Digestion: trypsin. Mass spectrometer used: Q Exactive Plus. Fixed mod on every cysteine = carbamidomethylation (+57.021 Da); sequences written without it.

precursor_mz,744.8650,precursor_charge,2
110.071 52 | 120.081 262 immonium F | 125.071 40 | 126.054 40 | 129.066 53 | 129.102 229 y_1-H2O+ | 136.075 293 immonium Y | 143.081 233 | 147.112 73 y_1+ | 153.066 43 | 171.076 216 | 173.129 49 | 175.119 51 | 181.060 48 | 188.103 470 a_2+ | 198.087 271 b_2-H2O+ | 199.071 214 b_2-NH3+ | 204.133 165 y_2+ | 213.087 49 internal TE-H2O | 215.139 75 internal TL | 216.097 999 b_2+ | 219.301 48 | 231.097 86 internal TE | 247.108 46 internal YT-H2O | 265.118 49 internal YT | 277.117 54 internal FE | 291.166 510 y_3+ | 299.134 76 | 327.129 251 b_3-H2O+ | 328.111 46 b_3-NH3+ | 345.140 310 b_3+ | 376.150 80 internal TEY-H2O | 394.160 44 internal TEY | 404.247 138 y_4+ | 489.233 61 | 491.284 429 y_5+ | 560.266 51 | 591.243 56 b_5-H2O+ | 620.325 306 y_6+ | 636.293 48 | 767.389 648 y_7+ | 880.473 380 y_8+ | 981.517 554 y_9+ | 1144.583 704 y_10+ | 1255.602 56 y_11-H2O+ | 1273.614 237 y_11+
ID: NTEYTLFESISGK [very strong, 99%]
Theoretical neutral mass: 1487.7144 Da; Precursor mass error: +0.7 ppm; Intensity explained: 88%; Bond coverage: 11 of 12; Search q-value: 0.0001